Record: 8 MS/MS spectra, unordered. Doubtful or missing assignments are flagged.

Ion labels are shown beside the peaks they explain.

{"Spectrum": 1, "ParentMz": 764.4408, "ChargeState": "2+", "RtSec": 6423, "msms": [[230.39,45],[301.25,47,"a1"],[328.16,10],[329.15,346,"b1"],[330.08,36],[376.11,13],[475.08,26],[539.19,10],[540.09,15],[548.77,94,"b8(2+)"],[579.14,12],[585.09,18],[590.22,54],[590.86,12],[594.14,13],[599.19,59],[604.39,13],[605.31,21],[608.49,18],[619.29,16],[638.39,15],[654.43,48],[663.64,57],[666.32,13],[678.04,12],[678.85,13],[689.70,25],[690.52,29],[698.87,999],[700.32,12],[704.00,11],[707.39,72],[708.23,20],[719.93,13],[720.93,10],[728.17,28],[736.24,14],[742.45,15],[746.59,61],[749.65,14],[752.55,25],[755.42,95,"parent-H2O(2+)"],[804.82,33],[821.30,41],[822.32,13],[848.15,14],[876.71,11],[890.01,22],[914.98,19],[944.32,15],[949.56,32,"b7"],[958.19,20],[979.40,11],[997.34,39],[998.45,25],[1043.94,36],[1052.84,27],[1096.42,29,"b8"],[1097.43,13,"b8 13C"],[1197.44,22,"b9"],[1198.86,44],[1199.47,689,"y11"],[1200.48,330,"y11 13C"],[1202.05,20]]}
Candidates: {"[TMT6plex]-VPPAINQFTQAL": "near certain, 99%"}
Theoretical neutral mass: 1526.8660 Da; Cleavages seen: 4 of 11; Species: Homo sapiens; Cleavage: one end was not made by the enzyme

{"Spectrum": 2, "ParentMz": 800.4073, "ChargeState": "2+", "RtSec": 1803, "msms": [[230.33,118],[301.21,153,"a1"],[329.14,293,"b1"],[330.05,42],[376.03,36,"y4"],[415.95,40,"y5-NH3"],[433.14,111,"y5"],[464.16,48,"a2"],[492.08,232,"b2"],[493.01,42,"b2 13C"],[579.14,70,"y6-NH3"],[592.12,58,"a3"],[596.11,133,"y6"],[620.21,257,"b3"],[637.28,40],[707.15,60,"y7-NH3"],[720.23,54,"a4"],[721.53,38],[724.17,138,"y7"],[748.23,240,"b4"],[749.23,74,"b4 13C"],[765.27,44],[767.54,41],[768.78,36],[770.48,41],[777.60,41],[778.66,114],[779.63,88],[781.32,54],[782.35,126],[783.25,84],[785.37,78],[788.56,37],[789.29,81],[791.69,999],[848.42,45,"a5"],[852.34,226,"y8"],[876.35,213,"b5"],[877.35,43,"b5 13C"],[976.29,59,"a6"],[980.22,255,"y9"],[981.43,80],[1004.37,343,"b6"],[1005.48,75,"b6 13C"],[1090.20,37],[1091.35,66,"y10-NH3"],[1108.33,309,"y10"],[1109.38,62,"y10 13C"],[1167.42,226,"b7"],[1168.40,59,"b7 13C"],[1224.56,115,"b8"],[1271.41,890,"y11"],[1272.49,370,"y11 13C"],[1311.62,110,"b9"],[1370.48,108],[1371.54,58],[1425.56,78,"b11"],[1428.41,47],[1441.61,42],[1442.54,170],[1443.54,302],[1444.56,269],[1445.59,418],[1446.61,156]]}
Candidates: {"[TMT6plex]-VYQQQQYGSGGR": "near certain, 99%"}
Theoretical neutral mass: 1598.8004 Da; Cleavages seen: 10 of 11; Species: Homo sapiens; Cleavage: one end was not made by the enzyme

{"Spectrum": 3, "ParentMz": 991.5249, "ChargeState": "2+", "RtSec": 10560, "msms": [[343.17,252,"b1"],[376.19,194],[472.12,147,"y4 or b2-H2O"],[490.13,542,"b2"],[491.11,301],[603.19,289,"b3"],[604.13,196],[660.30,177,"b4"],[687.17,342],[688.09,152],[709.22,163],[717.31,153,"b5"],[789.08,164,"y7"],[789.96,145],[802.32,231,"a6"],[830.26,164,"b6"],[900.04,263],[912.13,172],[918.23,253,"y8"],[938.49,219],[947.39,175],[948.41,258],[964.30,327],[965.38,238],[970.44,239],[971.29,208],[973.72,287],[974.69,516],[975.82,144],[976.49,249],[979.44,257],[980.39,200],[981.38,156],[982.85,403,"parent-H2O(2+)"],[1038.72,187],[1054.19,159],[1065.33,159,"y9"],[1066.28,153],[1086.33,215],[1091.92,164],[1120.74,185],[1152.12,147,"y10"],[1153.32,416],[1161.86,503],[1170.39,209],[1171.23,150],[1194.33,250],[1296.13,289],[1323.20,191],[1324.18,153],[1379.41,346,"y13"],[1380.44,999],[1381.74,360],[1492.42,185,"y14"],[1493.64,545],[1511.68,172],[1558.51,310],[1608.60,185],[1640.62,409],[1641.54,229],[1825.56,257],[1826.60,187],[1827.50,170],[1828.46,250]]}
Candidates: {"[TMT6plex]-LFIGGLSFETTDD[Dehydrated]SLR": "toss-up, 45%", "[TMT6plex]-LFIGGLSFETTDDS[Dehydrated]LR": "long shot, 20%", "[TMT6plex]-LFIGGLSFETTD[Dehydrated]DSLR": "long shot, 10%", "[TMT6plex]-LFIGGLSFETT[Dehydrated]DDSLR": "long shot, 5%"}
Species: Homo sapiens

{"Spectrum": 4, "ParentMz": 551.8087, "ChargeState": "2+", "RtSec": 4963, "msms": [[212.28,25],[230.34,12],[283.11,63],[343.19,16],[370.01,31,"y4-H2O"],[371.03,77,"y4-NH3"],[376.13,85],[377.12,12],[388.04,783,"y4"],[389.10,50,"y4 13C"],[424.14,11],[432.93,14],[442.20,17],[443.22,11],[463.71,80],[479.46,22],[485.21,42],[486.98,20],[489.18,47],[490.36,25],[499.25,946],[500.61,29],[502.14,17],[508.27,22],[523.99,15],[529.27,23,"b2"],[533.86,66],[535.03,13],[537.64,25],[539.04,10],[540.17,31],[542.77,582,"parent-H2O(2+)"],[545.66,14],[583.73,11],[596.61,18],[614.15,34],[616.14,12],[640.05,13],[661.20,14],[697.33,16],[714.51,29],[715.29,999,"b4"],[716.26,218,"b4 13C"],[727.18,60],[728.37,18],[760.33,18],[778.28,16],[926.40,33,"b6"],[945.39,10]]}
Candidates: {"[TMT6plex]-IWSVPNAS": "near certain, 98%"}
Theoretical neutral mass: 1101.6021 Da; Cleavages seen: 3 of 7; Species: Homo sapiens; Cleavage: one end was not made by the enzyme

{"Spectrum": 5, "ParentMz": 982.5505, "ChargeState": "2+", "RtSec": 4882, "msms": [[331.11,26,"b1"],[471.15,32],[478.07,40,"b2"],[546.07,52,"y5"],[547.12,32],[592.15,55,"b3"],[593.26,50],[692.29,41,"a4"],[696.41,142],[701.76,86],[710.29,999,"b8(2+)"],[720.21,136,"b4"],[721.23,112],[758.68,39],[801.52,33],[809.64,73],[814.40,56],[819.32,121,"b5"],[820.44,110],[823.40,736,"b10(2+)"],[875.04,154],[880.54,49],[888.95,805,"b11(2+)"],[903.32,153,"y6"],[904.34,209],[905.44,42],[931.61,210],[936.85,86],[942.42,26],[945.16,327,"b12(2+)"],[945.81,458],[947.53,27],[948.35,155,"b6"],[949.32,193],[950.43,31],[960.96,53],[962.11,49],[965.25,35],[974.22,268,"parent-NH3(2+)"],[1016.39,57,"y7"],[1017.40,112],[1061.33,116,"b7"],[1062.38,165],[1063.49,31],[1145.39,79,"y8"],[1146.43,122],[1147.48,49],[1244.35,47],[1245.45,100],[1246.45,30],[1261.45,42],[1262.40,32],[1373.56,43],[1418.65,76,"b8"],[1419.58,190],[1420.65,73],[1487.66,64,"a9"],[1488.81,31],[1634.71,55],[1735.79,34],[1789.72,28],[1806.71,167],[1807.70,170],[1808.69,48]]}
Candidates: {"[TMT6plex]-TFNQVEIK[TMT6plex]PEMIG": "near certain, 99%"}
Theoretical neutral mass: 1963.0854 Da; Cleavages seen: 11 of 12; Species: Homo sapiens; Cleavage: one end was not made by the enzyme

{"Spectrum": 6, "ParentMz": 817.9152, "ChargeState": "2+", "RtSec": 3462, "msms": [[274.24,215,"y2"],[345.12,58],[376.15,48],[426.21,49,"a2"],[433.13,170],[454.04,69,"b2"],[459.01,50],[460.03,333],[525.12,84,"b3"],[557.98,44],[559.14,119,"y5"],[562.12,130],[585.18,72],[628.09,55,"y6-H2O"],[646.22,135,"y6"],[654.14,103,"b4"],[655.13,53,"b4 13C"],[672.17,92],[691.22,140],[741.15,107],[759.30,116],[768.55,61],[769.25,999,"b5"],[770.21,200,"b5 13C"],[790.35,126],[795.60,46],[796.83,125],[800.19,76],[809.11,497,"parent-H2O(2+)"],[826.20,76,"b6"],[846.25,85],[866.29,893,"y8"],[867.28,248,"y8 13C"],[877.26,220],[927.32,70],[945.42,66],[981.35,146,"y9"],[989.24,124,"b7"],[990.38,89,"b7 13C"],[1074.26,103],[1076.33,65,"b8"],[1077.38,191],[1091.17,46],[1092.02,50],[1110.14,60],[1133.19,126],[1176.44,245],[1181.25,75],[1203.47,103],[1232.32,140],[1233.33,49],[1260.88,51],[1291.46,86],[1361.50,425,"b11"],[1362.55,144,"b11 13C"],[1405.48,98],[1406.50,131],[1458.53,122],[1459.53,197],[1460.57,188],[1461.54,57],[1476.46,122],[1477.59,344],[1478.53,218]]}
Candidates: {"[TMT6plex]-E[Dehydrated]LAEDGYSGVEVR": "very likely, 85%"}
Theoretical neutral mass: 1633.8151 Da; Cleavages seen: 8 of 12; Species: Homo sapiens

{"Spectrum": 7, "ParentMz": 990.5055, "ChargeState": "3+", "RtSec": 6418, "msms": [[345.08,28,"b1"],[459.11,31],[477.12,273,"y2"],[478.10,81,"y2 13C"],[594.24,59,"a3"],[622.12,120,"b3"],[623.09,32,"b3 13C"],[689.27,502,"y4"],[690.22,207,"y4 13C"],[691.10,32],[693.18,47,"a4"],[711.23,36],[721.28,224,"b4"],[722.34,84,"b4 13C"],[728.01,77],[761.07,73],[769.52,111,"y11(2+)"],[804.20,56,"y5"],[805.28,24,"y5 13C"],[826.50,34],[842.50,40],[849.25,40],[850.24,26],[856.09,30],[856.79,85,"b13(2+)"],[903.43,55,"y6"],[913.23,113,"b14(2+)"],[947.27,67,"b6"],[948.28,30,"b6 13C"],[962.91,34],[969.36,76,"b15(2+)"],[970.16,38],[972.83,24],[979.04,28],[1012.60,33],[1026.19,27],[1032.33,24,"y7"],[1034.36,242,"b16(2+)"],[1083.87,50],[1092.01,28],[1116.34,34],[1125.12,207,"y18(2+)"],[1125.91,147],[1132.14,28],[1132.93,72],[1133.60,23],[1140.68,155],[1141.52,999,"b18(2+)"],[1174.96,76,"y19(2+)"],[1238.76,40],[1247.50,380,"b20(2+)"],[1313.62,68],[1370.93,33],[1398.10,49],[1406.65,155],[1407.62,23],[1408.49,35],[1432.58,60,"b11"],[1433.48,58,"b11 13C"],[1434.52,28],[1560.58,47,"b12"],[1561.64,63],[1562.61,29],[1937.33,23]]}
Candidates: {"[TMT6plex]-DNYVPEVSALDQEIIEVDPDTK[TMT6plex] and a sodium ion in place of a proton (+21.982 Da), position not fixed by the fragments": "very likely, 90%"}
Species: Homo sapiens

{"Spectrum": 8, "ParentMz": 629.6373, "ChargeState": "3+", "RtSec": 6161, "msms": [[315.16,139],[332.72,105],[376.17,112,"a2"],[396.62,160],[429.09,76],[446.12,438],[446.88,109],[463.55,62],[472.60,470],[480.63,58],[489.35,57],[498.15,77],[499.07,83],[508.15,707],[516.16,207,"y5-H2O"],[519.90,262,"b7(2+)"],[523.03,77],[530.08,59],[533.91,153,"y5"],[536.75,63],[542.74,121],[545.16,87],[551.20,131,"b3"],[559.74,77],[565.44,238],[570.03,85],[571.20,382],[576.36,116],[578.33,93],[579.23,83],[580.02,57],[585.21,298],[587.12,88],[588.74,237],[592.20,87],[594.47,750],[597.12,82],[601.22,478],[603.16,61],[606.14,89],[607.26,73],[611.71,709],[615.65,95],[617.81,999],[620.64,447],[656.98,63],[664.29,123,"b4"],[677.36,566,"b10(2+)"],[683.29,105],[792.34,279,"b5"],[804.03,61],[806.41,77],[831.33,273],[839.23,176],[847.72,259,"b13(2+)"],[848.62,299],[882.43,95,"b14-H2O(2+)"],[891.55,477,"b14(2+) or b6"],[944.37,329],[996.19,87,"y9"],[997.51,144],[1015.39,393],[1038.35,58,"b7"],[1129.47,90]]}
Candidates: {"[TMT6plex]-SSFLQVFNNSPDESS": "very likely, 90%"}
Theoretical neutral mass: 1885.8897 Da; Cleavages seen: 7 of 14; Species: Homo sapiens; Cleavage: one end was not made by the enzyme

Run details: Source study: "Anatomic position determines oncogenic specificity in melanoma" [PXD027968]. The biological material was derived from Homo sapiens. The study asks why CRKL amplification drives acral melanoma and identifies CRKL interaction partners by immunoprecipitation mass spectrometry. A melanoma cell line overexpressing V5-tagged CRKL was compared with one overexpressing untagged CRKL, with anti-V5 pull-downs in replicates combined into one TMT11-plex set. Sample details: strain: WM3918; material: melanoma cells; genotype: CRKL overexpression; extract: anti-V5 immunoprecipitation; multiplexed groups: V5-tagged CRKL bait (6 replicates) and untagged CRKL control (5 replicates). Proteins were subjected to digestion with trypsin. Fragmentation was carried out by CID, with Orbitrap Fusion Lumos as the instrument. Low-resolution MS/MS; allow 0.5 m/z on fragment masses.